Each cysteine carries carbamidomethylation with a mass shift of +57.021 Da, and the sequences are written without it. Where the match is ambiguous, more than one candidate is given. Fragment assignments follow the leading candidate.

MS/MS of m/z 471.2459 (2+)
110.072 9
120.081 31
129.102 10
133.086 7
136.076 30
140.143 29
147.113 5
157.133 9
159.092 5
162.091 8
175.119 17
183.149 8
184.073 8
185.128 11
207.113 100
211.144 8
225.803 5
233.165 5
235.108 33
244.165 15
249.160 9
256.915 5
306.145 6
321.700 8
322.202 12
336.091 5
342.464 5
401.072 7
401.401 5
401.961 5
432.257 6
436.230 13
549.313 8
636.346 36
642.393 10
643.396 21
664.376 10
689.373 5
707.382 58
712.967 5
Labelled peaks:
y1: 175.119
y3: 436.230
y4: 549.313
y5: 636.346
y6: 707.382
b2: 235.108
b3: 306.145
y6-H2O: 689.373
a2: 207.113
Imm-F: 120.081
Match: SFASIFNR
Conf.: 99%
Alternatives: n/a
Modifications: none
Precursor error: +0.6 ppm
Cleavages seen: 5 of 7
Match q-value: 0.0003
From protein: -domain-containing protein (A0A0F7SLY4)
Position in protein: 248-255
Measured neutral mass: 940.477 Da

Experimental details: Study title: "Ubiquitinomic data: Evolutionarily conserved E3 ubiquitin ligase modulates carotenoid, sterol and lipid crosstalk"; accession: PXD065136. Sampled organism(s): Phaffia rhodozyma. Proteins were extracted from 12 h cultures in urea buffer, alkylated with iodoacetamide, digested with trypsin and desalted on C18. K-ε-GG peptides were enriched by antibody. Analysis used nanoLC C18 on a Q Exactive HF-X in positive mode, DDA top20 with HCD. Sample conditions: strain: CBS 6938; material: cells; time: 12 h culture; extract: K-ε-GG ubiquitin remnant peptide enrichment. Protease used: trypsin. MS instrument: Q Exactive HF-X | fragmentation: HCD.